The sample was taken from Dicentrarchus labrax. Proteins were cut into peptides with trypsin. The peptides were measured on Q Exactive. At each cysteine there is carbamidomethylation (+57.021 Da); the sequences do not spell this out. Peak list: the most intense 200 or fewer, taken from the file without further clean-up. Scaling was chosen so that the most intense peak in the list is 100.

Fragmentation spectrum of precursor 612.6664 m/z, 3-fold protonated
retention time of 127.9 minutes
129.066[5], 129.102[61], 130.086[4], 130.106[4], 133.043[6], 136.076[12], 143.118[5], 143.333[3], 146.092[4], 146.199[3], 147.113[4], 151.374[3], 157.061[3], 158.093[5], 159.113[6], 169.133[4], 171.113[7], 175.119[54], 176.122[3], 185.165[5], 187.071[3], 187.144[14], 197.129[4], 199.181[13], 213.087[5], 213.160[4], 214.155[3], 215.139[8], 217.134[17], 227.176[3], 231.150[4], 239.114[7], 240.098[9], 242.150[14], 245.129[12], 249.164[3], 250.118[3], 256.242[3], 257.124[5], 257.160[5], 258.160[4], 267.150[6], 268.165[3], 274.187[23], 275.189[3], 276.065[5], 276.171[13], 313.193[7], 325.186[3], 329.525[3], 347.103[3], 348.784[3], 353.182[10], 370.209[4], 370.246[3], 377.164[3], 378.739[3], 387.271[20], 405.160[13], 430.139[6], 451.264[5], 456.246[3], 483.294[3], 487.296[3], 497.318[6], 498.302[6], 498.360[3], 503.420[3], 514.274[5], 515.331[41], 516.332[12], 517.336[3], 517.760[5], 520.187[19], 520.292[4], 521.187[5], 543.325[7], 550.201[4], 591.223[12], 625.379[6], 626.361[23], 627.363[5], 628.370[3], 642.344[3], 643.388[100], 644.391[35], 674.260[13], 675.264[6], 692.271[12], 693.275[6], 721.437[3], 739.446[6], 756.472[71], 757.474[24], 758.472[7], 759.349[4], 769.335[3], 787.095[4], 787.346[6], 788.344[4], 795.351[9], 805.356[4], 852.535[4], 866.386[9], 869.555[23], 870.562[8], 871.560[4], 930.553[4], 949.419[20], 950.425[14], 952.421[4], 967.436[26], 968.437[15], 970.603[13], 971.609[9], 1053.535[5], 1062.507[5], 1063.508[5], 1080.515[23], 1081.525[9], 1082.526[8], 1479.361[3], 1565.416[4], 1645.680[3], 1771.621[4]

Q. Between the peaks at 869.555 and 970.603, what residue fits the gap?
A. Subtraction gives 101.048, which matches the residue mass of threonine (T) (101.048).

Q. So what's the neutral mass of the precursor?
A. The value is 1834.977 Da, the product of (m/z − 1.00728) and 3.

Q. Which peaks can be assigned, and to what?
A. 175.119 is y1, 274.187 is y2, 387.271 is y3, 515.331 is y4, 643.388 is y5, 756.472 is y6, 378.739 is y6++, 869.555 is y7, 970.603 is y8, 276.171 is b2, 520.292 is b4, 795.351 is b6, 866.386 is b7, 967.436 is b8, 1080.515 is b9, 158.093 is y1-NH3, 257.160 is y2-NH3, 370.246 is y3-NH3, 497.318 is y4-H2O, 498.302 is y4-NH3, 626.361 is y5-NH3, 739.446 is y6-NH3, 852.535 is y7-NH3, 258.160 is b2-H2O, 949.419 is b8-H2O, 1062.507 is b9-H2O, 185.165 is int LV-CO, 187.071 is int DA, 187.144 is int TL-CO, 197.129 is int TL-H2O, 199.181 is int LL-CO, 213.160 is int LV, 214.155 is int LQ-CO, 215.139 is int TL, 217.134 is int FP-CO, 227.176 is int LL, 242.150 is int LQ, 245.129 is int FP, 257.124 is int QQ, 276.065 is int CD, 347.103 is int CDA, 370.209 is int LQQ, 405.160 is int PFC, 483.294 is int LLQQ, 520.187 is int PFCD, 591.223 is int PFCDA, 692.271 is int PFCDAT, 133.043 is immonium C(cam), 176.122 is y1 13C, 275.189 is y2 13C, 516.332 is y4 13C, 517.336 is y4 13C2, 521.187 is int PFCD 13C, 627.363 is y5-NH3 13C, 628.370 is y5-NH3 13C2, 644.391 is y5 13C, 693.275 is int PFCDAT 13C, 757.474 is y6 13C, 758.472 is y6 13C2, 870.562 is y7 13C, 871.560 is y7 13C2, 950.425 is b8-H2O 13C, 968.437 is b8 13C, 971.609 is y8 13C, 1063.508 is b9-H2O 13C, 1081.525 is b9 13C, 1082.526 is b9 13C2

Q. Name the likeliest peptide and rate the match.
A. KFPFCDATLLQQLVR
Confidence: near certain, 99%
Could also be: none

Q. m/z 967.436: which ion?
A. That peak, m/z 967.436, is b8: the first 8 residues (KFPFCDAT), charge 1+.